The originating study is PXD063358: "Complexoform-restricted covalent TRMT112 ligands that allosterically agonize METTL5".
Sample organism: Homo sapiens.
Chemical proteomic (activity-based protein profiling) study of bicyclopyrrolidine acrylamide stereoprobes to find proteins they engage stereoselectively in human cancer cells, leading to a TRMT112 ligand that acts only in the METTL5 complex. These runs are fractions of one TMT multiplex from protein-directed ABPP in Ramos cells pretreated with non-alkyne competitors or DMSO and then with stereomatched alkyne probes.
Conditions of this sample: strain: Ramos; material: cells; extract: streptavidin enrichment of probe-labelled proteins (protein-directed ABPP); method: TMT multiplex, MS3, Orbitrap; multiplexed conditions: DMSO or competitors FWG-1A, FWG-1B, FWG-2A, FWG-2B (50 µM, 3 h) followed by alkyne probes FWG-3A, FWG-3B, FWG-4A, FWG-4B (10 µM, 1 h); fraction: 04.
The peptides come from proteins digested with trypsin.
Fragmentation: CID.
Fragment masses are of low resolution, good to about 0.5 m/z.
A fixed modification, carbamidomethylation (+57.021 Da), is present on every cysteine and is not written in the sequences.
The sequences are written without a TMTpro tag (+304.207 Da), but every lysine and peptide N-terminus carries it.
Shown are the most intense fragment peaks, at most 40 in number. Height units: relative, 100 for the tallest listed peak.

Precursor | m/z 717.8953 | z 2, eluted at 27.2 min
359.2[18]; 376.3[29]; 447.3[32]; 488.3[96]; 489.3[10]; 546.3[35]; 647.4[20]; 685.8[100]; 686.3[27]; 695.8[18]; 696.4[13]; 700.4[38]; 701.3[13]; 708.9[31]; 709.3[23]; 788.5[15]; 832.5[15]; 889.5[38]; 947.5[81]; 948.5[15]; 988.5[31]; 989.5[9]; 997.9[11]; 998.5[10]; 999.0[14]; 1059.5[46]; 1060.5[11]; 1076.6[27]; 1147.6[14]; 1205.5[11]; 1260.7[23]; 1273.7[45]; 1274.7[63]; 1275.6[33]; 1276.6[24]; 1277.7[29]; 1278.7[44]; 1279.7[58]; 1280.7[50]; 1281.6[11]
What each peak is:
y(4): 488.3
b(7): 947.5
y(10): 1059.5
y(8): 889.5
b(3): 546.3
b(2): 447.3
precursor-H2O++: 708.9
y(9): 988.5
b(1): 376.3
b(8): 1076.6
b(5)-H2O: 686.3
b(10): 1260.7
b(4): 647.4
y(3): 359.2
b(6): 832.5
y(7): 788.5
b(7) isotope: 948.5
b(9): 1147.6
y(10) isotope: 1060.5
y(4) isotope: 489.3
y(9) isotope: 989.5
Hits:
1. AAVTGQDEAIR [99%]
Order taken from the database: G5-Q6